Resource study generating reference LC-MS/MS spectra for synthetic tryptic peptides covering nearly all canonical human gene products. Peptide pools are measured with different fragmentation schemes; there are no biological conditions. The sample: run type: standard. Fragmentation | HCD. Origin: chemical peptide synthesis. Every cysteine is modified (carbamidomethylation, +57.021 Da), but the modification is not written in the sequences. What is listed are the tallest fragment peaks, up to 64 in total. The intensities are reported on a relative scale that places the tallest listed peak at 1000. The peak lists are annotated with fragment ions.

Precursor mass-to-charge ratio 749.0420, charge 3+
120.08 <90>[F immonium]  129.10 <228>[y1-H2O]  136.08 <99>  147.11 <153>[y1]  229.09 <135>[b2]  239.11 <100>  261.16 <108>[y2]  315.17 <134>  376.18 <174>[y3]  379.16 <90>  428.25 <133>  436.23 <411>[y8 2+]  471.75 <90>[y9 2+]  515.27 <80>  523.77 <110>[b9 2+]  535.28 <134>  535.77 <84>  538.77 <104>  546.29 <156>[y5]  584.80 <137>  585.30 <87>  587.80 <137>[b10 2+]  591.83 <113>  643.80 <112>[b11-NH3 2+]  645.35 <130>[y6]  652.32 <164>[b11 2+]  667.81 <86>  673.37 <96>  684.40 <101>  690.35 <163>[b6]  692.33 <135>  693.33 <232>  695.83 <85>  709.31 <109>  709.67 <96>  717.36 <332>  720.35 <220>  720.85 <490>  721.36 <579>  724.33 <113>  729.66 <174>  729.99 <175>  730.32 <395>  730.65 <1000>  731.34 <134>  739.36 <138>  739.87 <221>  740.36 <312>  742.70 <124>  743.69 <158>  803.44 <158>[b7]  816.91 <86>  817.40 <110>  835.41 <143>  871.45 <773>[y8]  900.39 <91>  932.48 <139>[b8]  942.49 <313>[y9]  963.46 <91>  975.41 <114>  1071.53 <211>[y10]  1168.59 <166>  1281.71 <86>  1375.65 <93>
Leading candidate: NNSKFVLENQEAPEVGLDNK
Conf.: 0.99
Modifications: none; Calculated monoisotopic mass: 2244.1022 Da; Intensity explained: 34%; Measured neutral mass: 2244.104 Da; Residues whose order the peaks leave open: S3-V6, P13-E14, G16-L17